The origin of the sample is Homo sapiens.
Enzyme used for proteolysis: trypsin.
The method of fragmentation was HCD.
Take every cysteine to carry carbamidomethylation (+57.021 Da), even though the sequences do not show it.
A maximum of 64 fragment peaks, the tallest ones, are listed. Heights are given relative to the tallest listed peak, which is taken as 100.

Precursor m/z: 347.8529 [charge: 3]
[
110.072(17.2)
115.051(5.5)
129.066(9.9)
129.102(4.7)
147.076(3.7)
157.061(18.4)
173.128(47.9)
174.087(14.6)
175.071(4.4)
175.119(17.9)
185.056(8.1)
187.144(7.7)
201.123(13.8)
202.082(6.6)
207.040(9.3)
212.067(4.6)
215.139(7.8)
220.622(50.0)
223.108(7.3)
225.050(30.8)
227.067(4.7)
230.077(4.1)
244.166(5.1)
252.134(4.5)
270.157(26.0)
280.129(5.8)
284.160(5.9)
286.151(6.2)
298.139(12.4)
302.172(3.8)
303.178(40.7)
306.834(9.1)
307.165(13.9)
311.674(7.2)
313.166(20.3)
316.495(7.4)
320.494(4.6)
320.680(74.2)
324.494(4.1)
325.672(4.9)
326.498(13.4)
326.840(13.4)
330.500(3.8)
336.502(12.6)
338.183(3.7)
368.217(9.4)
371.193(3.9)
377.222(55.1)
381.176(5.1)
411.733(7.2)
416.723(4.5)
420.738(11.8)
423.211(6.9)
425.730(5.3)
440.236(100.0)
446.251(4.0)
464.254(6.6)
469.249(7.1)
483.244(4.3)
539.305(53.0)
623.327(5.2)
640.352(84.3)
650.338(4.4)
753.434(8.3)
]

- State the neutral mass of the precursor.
  1040.537 Da, i.e. (m/z − 1.00728) × 3.

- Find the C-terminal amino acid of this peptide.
  That is arginine (R).

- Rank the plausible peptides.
  NSSLTVHQR - 99%

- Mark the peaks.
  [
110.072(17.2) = H immonium
115.051(5.5) = none
129.066(9.9) = none
129.102(4.7) = none
147.076(3.7) = internal SS-CO
157.061(18.4) = internal SS-H2O
173.128(47.9) = internal SL-CO
174.087(14.6) = a2
175.071(4.4) = internal SS
175.119(17.9) = y1
185.056(8.1) = b2-NH3
187.144(7.7) = internal LT-CO
201.123(13.8) = internal SL
202.082(6.6) = b2
207.040(9.3) = none
212.067(4.6) = none
215.139(7.8) = internal LT
220.622(50.0) = y3²⁺
223.108(7.3) = none
225.050(30.8) = none
227.067(4.7) = none
230.077(4.1) = none
244.166(5.1) = none
252.134(4.5) = none
270.157(26.0) = y4²⁺
280.129(5.8) = none
284.160(5.9) = internal SLT-H2O
286.151(6.2) = y2-NH3
298.139(12.4) = none
302.172(3.8) = internal SLT
303.178(40.7) = y2
306.834(9.1) = none
307.165(13.9) = none
311.674(7.2) = y5-H2O²⁺
313.166(20.3) = none
316.495(7.4) = none
320.494(4.6) = none
320.680(74.2) = y5²⁺
324.494(4.1) = none
325.672(4.9) = none
326.498(13.4) = none
326.840(13.4) = none
330.500(3.8) = none
336.502(12.6) = none
338.183(3.7) = internal TVH
368.217(9.4) = y6-H2O²⁺
371.193(3.9) = none
377.222(55.1) = y6²⁺
381.176(5.1) = none
411.733(7.2) = y7-H2O²⁺
416.723(4.5) = none
420.738(11.8) = y7²⁺
423.211(6.9) = y3-NH3
425.730(5.3) = none
440.236(100.0) = y3
446.251(4.0) = none
464.254(6.6) = y8²⁺
469.249(7.1) = none
483.244(4.3) = none
539.305(53.0) = y4
623.327(5.2) = y5-NH3
640.352(84.3) = y5
650.338(4.4) = none
753.434(8.3) = y6
]

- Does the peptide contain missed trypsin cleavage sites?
  No missed cleavages.

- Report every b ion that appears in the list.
  b2.